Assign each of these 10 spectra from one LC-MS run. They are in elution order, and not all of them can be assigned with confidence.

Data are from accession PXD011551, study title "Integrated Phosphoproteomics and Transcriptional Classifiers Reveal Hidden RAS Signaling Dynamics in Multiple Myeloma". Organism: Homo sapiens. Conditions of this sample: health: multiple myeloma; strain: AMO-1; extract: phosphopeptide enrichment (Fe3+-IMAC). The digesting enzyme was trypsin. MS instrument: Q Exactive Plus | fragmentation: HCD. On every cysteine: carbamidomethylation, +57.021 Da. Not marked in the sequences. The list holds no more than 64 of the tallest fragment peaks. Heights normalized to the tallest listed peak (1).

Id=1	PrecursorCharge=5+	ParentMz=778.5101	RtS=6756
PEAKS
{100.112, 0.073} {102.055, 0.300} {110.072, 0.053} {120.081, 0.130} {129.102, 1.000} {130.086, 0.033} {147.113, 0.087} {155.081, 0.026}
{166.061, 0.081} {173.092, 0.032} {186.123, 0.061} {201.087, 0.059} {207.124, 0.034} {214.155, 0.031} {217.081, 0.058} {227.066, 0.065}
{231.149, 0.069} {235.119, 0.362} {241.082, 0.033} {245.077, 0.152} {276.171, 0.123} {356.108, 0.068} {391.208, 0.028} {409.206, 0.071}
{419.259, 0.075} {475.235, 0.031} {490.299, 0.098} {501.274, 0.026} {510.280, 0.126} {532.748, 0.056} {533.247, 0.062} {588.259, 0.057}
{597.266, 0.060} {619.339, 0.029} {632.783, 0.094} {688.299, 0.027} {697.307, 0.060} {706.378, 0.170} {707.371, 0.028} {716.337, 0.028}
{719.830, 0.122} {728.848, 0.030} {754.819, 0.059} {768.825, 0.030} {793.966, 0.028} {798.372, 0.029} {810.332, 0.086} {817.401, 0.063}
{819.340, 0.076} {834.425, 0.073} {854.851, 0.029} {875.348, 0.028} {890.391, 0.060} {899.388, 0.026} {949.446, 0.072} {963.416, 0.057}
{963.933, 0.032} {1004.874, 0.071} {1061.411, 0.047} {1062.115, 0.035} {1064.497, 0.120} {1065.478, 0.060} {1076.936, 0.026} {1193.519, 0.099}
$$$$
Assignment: FKPHPS[Phospho]NMM[Oxidation]SKLS[Phospho]SEDEEEDEAEDDQSEASGKK with an M+1 precursor (15%) or FKPHPSNMM[Oxidation]S[Phospho]KLS[Phospho]SEDEEEDEAEDDQSEASGKK with an M+1 precursor (15%) or FKPHPSNMM[Oxidation]SKLS[Phospho]S[Phospho]EDEEEDEAEDDQSEASGKK with an M+1 precursor (15%) or FKPHPS[Phospho]NMM[Oxidation]S[Phospho]KLSSEDEEEDEAEDDQSEASGKK with an M+1 precursor (15%)
The site of the modification is ambiguous.
Neutral mass: 3887.514 Da (M+1 peak)
Ion assignments (first sequence):
- y1, 147.113
- y4, 419.259
- y5, 490.299
- y6, 619.339
- y7, 706.378
- y8, 834.425
- y9, 949.446
- y9++, 475.235
- y10, 1064.497
- y10++, 532.748
- y11, 1193.519
- y11++, 597.266
- y12++, 632.783
- y13++, 697.307
- y14++, 754.819
- y15++, 819.340
- b2, 276.171
- b4, 510.280
- b17++, 1061.411
- b19+++, 793.966
- y1-H2O, 129.102
- y1-NH3, 130.086
- y8-NH3, 817.401
- y8-NH3++, 409.206
- y11-H2O++, 588.259
- y13-H2O++, 688.299
- y15-H2O++, 810.332
- y16-NH3++, 875.348
- b15-H3PO4++, 890.391
- b18-H3PO4++, 1076.936
- internal-EA-CO, 173.092
- internal-GK, 186.123
- internal-EA, 201.087
- internal-PH-CO, 207.124
- internal-SE, 217.081
- internal-ED-H2O, 227.066
- internal-PH, 235.119
- internal-ED, 245.077
- E immonium, 102.055
- H immonium, 110.072
- F immonium, 120.081
- y10++ 13C, 533.247

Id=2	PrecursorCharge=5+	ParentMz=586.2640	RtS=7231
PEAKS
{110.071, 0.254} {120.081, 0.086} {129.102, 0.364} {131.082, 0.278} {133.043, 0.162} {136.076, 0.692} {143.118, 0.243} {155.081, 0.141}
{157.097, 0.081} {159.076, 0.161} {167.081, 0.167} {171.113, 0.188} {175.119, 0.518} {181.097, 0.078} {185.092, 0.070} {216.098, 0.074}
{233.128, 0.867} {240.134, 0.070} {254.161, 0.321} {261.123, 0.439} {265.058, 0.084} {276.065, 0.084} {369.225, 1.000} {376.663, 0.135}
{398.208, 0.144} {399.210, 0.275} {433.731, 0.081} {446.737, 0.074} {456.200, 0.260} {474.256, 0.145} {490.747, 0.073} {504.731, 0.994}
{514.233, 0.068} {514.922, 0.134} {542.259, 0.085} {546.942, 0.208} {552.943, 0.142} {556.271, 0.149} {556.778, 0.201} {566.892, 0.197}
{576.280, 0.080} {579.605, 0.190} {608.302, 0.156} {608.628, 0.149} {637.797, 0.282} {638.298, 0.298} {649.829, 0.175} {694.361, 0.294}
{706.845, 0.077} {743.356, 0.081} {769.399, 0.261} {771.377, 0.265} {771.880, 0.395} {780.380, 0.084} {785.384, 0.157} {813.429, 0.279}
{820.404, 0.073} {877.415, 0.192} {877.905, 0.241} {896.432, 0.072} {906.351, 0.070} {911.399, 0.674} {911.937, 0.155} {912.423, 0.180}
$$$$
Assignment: VASASAGSCDVPS[Phospho]PFNHRPGSHLDSHR with an M+2 precursor (80%)
Neutral mass: 2926.284 Da (M+2 peak)
Ion assignments:
- y1, 175.119
- y3, 399.210
- y4, 514.233
- y11++, 649.829
- y12++, 706.845
- y13++, 780.380
- y14+++, 552.943
- y15++, 912.423
- b2, 171.113
- b10, 906.351
- y13-H2O++, 771.377
- y13-NH3++, 771.880
- y14-NH3++, 820.404
- y16-H3PO4++, 911.937
- b3-H2O, 240.134
- b5-H2O, 398.208
- a2, 143.118
- internal-SAG, 216.098
- H immonium, 110.071
- F immonium, 120.081
- C(cam) immonium, 133.043

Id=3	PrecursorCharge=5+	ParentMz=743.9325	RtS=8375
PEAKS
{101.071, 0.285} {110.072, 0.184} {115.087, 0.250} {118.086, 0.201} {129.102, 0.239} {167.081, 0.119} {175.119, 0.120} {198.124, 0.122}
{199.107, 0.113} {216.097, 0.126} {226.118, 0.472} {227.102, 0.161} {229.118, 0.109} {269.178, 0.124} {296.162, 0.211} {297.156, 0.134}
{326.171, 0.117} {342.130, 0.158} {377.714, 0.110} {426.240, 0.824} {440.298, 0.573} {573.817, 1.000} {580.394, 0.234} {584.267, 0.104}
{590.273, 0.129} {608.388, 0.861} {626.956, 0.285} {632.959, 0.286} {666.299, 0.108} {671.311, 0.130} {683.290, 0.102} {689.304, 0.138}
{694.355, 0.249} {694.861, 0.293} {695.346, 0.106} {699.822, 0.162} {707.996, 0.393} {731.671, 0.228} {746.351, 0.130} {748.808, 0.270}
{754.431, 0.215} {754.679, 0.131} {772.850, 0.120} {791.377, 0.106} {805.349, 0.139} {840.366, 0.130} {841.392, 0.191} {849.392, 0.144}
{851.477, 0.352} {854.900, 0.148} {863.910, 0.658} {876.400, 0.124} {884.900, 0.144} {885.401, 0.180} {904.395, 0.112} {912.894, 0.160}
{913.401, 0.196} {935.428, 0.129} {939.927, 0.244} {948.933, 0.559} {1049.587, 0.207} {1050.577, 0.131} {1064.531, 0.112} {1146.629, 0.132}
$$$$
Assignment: RLLGPAPEDDGGHNDHSQPQASQDQDSHTLS[Phospho]PQV with an M+2 precursor (70%) or RLLGPAPEDDGGHNDHSQPQASQDQDS[Phospho]HTLSPQV with an M+2 precursor (10%) or RLLGPAPEDDGGHNDHSQPQAS[Phospho]QDQDSHTLSPQV with an M+2 precursor (5%)
The site of the modification is ambiguous.
Neutral mass: 3714.626 Da (M+2 peak)
Ion assignments (first sequence):
- y1, 118.086
- b4, 440.298
- b5++, 269.178
- b6, 608.388
- b10, 1064.531
- b15++, 772.850
- b16++, 841.392
- b17++, 884.900
- b17+++, 590.273
- b18++, 948.933
- b18+++, 632.959
- b20+++, 707.996
- b21+++, 731.671
- y2-NH3, 229.118
- y3-NH3, 326.171
- b17-NH3++, 876.400
- b18-H2O++, 939.927
- a6, 580.394
- internal-GPA, 226.118
- internal-PQA, 297.156
- internal-PED, 342.130
- Q immonium, 101.071
- H immonium, 110.072
- b17++ 13C, 885.401

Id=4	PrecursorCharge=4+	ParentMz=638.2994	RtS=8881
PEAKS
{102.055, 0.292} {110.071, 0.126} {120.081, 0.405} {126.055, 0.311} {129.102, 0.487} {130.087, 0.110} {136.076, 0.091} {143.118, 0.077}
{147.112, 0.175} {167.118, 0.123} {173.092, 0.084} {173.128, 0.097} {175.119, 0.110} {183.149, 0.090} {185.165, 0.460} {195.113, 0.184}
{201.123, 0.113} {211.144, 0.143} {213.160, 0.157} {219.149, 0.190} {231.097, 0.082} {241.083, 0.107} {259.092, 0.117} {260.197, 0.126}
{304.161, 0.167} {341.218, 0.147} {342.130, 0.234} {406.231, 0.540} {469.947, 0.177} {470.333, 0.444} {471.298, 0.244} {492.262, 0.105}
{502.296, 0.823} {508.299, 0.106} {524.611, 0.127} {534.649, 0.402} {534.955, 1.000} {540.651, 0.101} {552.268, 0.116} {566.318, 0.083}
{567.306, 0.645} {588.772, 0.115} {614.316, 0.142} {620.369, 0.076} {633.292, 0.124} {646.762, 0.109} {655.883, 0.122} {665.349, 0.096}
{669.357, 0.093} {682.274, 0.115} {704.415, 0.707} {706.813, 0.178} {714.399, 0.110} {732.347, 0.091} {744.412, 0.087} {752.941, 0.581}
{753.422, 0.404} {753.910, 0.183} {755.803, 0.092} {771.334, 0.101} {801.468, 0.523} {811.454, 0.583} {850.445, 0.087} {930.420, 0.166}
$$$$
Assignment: KVS[Phospho]GDSSHTETTAEEVPEDPLLK with an M+1 precursor (20%) or KVSGDS[Phospho]SHTETTAEEVPEDPLLK with an M+1 precursor (20%) or KVSGDSS[Phospho]HTETTAEEVPEDPLLK with an M+1 precursor (20%) or KVSGDSSHT[Phospho]ETTAEEVPEDPLLK with an M+1 precursor (10%)
The site of the modification is ambiguous.
Neutral mass: 2549.168 Da (M+1 peak)
Ion assignments (first sequence):
- y1, 147.112
- y2, 260.197
- y4, 470.333
- y6, 714.399
- y7, 811.454
- y7++, 406.231
- b14++, 755.803
- y1-H2O, 129.102
- y1-NH3, 130.087
- b2-NH3, 211.144
- b12-H2O++, 646.762
- b13-H2O++, 682.274
- b14-H3PO4++, 706.813
- b15-H3PO4++, 771.334
- internal-PED, 342.130
- internal-PEDPL, 552.268
- internal-PEDPLL, 665.349
- E immonium, 102.055
- H immonium, 110.071

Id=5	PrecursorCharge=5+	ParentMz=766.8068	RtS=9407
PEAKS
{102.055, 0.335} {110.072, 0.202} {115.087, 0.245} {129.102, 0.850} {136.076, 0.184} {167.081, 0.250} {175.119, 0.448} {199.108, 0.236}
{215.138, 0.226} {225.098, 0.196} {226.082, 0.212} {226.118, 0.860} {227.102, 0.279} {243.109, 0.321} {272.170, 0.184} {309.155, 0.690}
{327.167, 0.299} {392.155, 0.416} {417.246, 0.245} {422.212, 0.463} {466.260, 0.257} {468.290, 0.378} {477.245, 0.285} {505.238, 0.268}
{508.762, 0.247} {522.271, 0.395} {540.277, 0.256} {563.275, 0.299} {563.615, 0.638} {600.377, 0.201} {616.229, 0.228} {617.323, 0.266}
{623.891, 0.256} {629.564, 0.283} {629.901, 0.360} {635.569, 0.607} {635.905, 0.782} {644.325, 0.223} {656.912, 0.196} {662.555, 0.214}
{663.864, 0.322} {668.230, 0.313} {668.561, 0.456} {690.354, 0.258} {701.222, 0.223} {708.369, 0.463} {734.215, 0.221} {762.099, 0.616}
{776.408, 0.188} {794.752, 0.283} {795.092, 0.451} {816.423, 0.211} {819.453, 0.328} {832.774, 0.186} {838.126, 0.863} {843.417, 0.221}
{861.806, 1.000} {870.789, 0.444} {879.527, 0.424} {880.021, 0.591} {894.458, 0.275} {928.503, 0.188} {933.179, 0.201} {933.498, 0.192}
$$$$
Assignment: QNPSLPAPQTLAGGNPETAQPHAGT[Phospho]LPRPRPVPKPR with an M+2 precursor (40%) or QNPSLPAPQT[Phospho]LAGGNPETAQPHAGTLPRPRPVPKPR with an M+2 precursor (25%) or QNPS[Phospho]LPAPQTLAGGNPETAQPHAGTLPRPRPVPKPR with an M+2 precursor (15%) or QNPSLPAPQTLAGGNPET[Phospho]AQPHAGTLPRPRPVPKPR with an M+2 precursor (5%)
The site of the modification is ambiguous.
Neutral mass: 3828.998 Da (M+2 peak)
Ion assignments (first sequence):
- y1, 175.119
- y2, 272.170
- y10++, 600.377
- y11++, 656.912
- y16++, 928.503
- y21+++, 794.752
- y22+++, 832.774
- y24+++, 870.789
- y25+++, 894.458
- b2, 243.109
- b5, 540.277
- b7, 708.369
- y16-H3PO4++, 879.527
- b2-H2O, 225.098
- b2-NH3, 226.082
- b5-H2O, 522.271
- b7-H2O, 690.354
- internal-PQT-H2O, 309.155
- internal-PQT, 327.167
- internal-T[Phospho]LP, 392.155
- E immonium, 102.055
- H immonium, 110.072
- y21+++ 13C, 795.092
- y16-H3PO4++ 13C, 880.021

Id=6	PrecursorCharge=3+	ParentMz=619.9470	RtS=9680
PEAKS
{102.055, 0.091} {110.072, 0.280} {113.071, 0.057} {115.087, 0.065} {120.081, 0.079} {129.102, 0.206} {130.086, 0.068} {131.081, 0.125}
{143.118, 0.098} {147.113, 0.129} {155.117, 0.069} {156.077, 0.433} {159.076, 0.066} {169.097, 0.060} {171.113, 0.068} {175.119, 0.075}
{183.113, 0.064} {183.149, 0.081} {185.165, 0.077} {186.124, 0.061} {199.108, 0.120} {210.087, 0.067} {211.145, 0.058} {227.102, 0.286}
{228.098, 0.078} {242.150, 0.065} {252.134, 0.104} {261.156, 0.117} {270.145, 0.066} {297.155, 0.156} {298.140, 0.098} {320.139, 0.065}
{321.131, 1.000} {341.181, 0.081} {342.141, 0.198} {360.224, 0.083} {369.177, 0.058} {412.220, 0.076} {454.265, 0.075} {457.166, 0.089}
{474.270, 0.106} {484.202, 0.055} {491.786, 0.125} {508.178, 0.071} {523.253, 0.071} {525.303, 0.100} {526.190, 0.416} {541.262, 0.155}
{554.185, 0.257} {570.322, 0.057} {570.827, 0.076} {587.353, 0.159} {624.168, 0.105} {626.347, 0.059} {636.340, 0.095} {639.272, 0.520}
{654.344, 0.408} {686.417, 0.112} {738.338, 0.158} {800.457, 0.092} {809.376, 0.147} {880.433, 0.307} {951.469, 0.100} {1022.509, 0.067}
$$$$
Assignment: LPATAAEPEAAVIS[Phospho]N[Deamidated]GEH (90%)
Elemental formula: C76H121N20O32P; Mass error: -0.1 ppm; Neutral mass: 1856.819 Da; Residues the ladder does not order: L1-P2, A3-A5, P8-E9, V12-I13, G16-E17
Ion assignments:
- y1, 156.077
- y3, 342.141
- y4, 457.166
- y5, 624.168
- b2, 211.145
- b5, 454.265
- b6, 525.303
- b7, 654.344
- b9, 880.433
- b10, 951.469
- b11, 1022.509
- y5-H3PO4, 526.190
- y6-H3PO4, 639.272
- y6-H3PO4++, 320.139
- y7-H3PO4, 738.338
- y8-H3PO4, 809.376
- b7-H2O, 636.340
- a2, 183.149
- a7, 626.347
- internal-AV-CO, 143.118
- internal-PA, 169.097
- internal-AV, 171.113
- internal-EP-CO, 199.108
- internal-EP, 227.102
- internal-AAV, 242.150
- internal-PAT-H2O, 252.134
- internal-PAT, 270.145
- internal-AEP, 298.140
- internal-PATA, 341.181
- internal-AAEP, 369.177
- internal-PATAA, 412.220
- internal-PATAAE, 541.262
- E immonium, 102.055
- H immonium, 110.072

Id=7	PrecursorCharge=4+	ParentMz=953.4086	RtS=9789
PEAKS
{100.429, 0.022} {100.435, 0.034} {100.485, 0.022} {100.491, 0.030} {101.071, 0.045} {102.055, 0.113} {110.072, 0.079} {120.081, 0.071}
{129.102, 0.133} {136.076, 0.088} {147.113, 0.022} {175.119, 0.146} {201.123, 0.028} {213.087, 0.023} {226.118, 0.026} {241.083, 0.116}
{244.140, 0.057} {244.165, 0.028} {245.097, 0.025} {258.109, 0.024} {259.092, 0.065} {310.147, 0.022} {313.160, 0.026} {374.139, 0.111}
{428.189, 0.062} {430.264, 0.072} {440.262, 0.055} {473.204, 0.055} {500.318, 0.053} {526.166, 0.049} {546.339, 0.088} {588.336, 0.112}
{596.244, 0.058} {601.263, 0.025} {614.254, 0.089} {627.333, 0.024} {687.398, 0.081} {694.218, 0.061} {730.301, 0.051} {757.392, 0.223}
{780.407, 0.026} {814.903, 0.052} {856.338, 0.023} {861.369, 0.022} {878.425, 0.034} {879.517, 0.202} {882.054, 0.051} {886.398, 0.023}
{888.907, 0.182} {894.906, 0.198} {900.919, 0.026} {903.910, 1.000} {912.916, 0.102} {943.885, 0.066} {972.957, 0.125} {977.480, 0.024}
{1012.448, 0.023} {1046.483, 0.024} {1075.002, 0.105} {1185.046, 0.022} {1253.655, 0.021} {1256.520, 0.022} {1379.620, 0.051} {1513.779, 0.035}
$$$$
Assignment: QGSGS[Phospho]SQPM[Oxidation]EVQEGYGFGSGDDPYSSAEPHVSGVKR with an M+1 precursor (35%) or QGS[Phospho]GSSQPM[Oxidation]EVQEGYGFGSGDDPYSSAEPHVSGVKR with an M+1 precursor (30%) or QGSGSS[Phospho]QPM[Oxidation]EVQEGYGFGSGDDPYSSAEPHVSGVKR with an M+1 precursor (25%)
The site of the modification is ambiguous.
Neutral mass: 3809.605 Da (M+1 peak)
Ion assignments (first sequence):
- y1, 175.119
- y5, 546.339
- y8, 879.517
- y8++, 440.262
- y12, 1253.655
- y12++, 627.333
- y14, 1513.779
- y14++, 757.392
- y15++, 814.903
- y17++, 900.919
- y19++, 972.957
- y20++, 1046.483
- y21++, 1075.002
- y23++, 1185.046
- b7-H3PO4, 614.254
- b7-H2O, 694.218
- a1, 101.071
- internal-PM[Oxidation]E, 374.139
- internal-PM[Oxidation]EV, 473.204
- internal-PM[Oxidation]EVQ, 601.263
- E immonium, 102.055
- H immonium, 110.072
- F immonium, 120.081
- Y immonium, 136.076

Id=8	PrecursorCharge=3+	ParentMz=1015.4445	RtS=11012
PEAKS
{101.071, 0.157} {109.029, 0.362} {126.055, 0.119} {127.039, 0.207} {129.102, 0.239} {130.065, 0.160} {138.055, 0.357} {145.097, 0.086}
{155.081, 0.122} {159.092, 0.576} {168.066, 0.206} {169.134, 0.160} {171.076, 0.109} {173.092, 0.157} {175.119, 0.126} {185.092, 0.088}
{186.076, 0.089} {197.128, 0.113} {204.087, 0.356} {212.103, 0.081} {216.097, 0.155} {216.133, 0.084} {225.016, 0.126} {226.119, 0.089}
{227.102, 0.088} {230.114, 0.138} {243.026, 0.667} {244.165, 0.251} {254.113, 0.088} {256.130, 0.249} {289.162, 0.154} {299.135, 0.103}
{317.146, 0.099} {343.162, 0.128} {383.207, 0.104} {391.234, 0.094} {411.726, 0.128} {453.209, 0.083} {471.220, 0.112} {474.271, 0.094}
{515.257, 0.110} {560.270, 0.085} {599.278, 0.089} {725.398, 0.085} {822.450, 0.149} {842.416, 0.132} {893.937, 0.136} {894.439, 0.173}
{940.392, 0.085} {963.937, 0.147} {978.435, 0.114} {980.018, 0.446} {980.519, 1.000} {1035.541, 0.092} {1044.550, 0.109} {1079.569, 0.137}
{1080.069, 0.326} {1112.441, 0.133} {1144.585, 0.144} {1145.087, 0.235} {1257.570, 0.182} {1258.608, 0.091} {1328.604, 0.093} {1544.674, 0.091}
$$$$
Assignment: ATTSQATQTEPVWSEAGWGDS[Phospho]GSHTFPK with an M+1 precursor (90%)
Elemental formula: C129H188N35O49P; Neutral mass: 3043.312 Da (M+1 peak); Residues the ladder does not order: A1-T2, T3-A6, T7-W18, G19-D20, S21-T25, P27-K28
Ion assignments:
- y2, 244.165
- y3, 391.234
- y8, 940.392
- y10, 1112.441
- b2, 173.092
- b6, 560.270
- y1-H2O, 129.102
- y4-H2O, 474.271
- y8-H3PO4, 842.416
- y12-H3PO4, 1257.570
- y13-H3PO4, 1328.604
- y15-H3PO4, 1544.674
- y18-H3PO4++, 963.937
- b2-H2O, 155.081
- b3-H2O, 256.130
- b4-H2O, 343.162
- b5-H2O, 471.220
- a2, 145.097
- internal-TSQ-H2O, 299.135
- internal-TSQ, 317.146
- internal-PVW, 383.207
- internal-PVWSE, 599.278
- Q immonium, 101.071
- W immonium, 159.092

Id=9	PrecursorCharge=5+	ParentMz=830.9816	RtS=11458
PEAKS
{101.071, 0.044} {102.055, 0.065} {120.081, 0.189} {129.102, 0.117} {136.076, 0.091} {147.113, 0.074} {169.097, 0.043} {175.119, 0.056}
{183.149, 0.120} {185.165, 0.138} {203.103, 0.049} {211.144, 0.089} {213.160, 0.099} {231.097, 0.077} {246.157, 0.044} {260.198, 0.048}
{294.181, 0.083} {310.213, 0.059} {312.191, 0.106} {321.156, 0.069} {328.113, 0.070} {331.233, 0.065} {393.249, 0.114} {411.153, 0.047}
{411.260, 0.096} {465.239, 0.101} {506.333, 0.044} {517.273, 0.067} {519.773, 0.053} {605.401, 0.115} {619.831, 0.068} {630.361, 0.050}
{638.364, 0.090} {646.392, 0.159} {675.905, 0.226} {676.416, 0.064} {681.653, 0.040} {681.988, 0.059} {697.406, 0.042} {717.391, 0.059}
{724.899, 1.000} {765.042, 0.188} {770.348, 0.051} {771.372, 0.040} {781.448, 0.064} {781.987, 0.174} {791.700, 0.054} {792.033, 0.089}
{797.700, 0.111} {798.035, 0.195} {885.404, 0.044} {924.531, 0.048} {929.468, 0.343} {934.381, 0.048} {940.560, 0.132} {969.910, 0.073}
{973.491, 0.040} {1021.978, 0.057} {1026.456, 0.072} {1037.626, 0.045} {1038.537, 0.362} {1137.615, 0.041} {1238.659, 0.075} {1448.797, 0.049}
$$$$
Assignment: TEAGAETRS[Phospho]PGKAEAESDALPDDTVIESEALPSDIAAEAR with an M+1 precursor (55%) or TEAGAETRSPGKAEAES[Phospho]DALPDDTVIESEALPSDIAAEAR with an M+1 precursor (25%) or TEAGAET[Phospho]RSPGKAEAESDALPDDTVIESEALPSDIAAEAR with an M+1 precursor (5%)
The site of the modification is ambiguous.
Neutral mass: 4149.872 Da (M+1 peak)
Ion assignments (first sequence):
- y1, 175.119
- y2, 246.157
- y5, 517.273
- y6, 630.361
- y9, 929.468
- y9++, 465.239
- b2, 231.097
- b18++, 934.381
- b19++, 969.910
- b20++, 1026.456
- b9-H3PO4, 885.404
- a2, 203.103
- E immonium, 102.055

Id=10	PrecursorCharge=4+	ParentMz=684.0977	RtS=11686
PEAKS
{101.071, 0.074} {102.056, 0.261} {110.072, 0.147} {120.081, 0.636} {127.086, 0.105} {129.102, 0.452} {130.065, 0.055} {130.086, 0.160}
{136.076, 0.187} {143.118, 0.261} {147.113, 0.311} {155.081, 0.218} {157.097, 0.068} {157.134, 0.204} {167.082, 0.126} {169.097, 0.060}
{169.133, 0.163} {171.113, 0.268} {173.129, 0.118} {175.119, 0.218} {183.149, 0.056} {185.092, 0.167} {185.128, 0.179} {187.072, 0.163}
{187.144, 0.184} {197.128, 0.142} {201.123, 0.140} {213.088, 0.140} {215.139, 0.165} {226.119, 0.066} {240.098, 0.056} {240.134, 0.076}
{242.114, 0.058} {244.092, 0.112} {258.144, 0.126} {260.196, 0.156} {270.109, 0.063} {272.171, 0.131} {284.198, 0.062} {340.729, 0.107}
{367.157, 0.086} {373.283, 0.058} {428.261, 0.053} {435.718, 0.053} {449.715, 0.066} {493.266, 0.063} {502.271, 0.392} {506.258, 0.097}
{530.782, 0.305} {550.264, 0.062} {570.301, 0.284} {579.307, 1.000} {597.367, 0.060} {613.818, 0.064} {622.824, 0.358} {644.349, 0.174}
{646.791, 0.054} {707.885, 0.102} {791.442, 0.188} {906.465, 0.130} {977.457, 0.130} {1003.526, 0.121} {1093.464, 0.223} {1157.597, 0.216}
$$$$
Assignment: AIGS[Phospho]SPLGSGEGLLGLSPGPN[Deamidated]GHSHLLK (75%)
Neutral mass: 2732.362 Da
Ion assignments:
- y1, 147.113
- y2, 260.196
- y3, 373.283
- y3++, 187.144
- y5, 597.367
- y7, 791.442
- y8, 906.465
- y9, 1003.526
- y9++, 502.271
- y10++, 530.782
- y11, 1157.597
- y11++, 579.307
- y12++, 622.824
- y14++, 707.885
- b2, 185.128
- b12, 1093.464
- y1-H2O, 129.102
- y1-NH3, 130.086
- y9-H2O++, 493.266
- y11-H2O++, 570.301
- y12-H2O++, 613.818
- a2, 157.134
- internal-PG-CO, 127.086
- internal-IG-CO, 143.118
- internal-PG, 155.081
- internal-SP-CO, 157.097
- internal-SP-H2O, 167.082
- internal-IG, 171.113
- internal-LS-CO, 173.129
- internal-SP, 185.092
- internal-GE, 187.072
- internal-LS, 201.123
- internal-PN[Deamidated], 213.088
- internal-LGS-H2O, 240.134
- internal-SPG, 242.114
- internal-GEG, 244.092
- internal-LGS, 258.144
- internal-GPN[Deamidated], 270.109
- internal-GLL, 284.198
- E immonium, 102.056
- H immonium, 110.072